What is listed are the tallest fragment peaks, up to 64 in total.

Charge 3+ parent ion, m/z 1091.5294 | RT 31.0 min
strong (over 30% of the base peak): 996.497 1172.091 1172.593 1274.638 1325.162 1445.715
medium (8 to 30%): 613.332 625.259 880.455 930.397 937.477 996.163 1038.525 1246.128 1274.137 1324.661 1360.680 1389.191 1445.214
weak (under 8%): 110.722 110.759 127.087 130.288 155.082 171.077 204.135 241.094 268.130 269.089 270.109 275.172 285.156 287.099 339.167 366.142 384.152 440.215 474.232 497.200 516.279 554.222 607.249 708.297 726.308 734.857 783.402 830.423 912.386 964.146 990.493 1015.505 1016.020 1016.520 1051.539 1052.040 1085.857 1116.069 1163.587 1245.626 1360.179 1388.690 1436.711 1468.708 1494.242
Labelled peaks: 204.135 y2; 268.130 int GPP(ox); 269.089 b4-H2O; 275.172 y3; 287.099 b4; 339.167 int PP(ox)GA; 366.142 b5-H2O; 384.152 b5; 440.215 int PP(ox)GAT; 497.200 b6; 516.279 y6; 554.222 b7; 607.249 b8-H2O; 613.332 y7; 625.259 b8; 708.297 b9-H2O; 726.308 b9; 783.402 y9; 830.423 y19++; 880.455 y10; 912.386 b11-H2O; 930.397 b11; 937.477 y11; 1016.020 y23++; 1016.520 y23++ iso1; 1038.525 y12; 1051.539 y24++; 1052.040 y24++ iso1; 1085.857 prec-NH3+++; 1163.587 y27-NH3++; 1172.091 y27++; 1172.593 y27++ iso1; 1245.626 y28++; 1246.128 y28++ iso1; 1274.137 y29++; 1274.638 y29++ iso1; 1324.661 y30++; 1325.162 y30++ iso1; 1360.179 y31++; 1388.690 y32++; 1389.191 y32++ iso1; 1436.711 y33-NH3++; 1445.214 y33++; 1445.715 y33++ iso1
Leading candidate: GDGGPP(ox)GATGFP(ox)GAAGRTGPP(ox)GPSGITGPP(ox)GPP(ox)GAAGK (medium, 65%); or none of these (very low, 35%)
Precursor neutral mass: 3271.566 Da

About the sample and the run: Recorded for this sample: organism: Panthera leo; material: bone; setting: modern museum specimen; extract: ammonium bicarbonate extraction, trypsin digestion. Enzyme used for proteolysis: trypsin. The measurements used Orbitrap Exploris 480 as the mass spectrometer and HCD for fragmentation.